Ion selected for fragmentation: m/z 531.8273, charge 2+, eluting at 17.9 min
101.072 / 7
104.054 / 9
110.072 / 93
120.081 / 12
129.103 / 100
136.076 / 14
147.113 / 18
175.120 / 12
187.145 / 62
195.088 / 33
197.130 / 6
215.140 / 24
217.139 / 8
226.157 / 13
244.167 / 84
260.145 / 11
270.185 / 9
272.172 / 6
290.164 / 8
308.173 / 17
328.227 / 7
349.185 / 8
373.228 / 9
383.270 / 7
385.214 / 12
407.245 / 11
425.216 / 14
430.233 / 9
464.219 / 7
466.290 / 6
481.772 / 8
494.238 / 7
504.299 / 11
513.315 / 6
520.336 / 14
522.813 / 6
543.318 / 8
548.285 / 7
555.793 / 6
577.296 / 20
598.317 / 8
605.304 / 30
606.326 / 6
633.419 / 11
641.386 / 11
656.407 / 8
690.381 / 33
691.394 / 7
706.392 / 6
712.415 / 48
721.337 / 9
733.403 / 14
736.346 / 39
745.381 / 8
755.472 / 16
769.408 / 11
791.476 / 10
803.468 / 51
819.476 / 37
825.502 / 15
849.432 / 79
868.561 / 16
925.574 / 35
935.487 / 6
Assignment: HGIVLLGEPK
P(correct): 90%
Next best: none close
Theoretical neutral mass: 1061.6233 Da | Matched intensity: 45% | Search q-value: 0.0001 | Species: Acididesulfobacillus acetoxydans | Precursor neutral mass: 1061.640 Da
Explained peaks: 147.113: y1; 244.167: y2; 430.233: y4; 543.318: y5; 656.407: y6; 755.472: y7; 868.561: y8; 925.574: y9; 195.088: b2; 308.173: b3; 407.245: b4; 520.336: b5; 633.419: b6; 819.476: b8; 129.103: y1-H2O; 226.157: y2-H2O; 290.164: b3-H2O; 522.813: parent-H2O^2; 270.185: internal GIV; 383.270: internal GIVL; 110.072: immonium H
Probably co-isolated: MKLILDSSR, charge 2, m/z 531.81; its peaks: 175.120: y1; 260.145: b2; 349.185: y3; 373.228: b3; 577.296: y5; 690.381: y6; 803.468: y7

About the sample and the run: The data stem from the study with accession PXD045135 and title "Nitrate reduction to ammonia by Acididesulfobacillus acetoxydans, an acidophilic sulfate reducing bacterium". This one is from Acididesulfobacillus acetoxydans. Conditions of this sample: strain: DSM 29876; material: cells; medium: anoxic basal medium with glycerol and yeast extract; time: mid-exponential phase; treatment: sulfate as electron acceptor (20 mM sulfate). Proteolysis: trypsin. Fragment spectra were generated by HCD and measured on Orbitrap Exploris 480.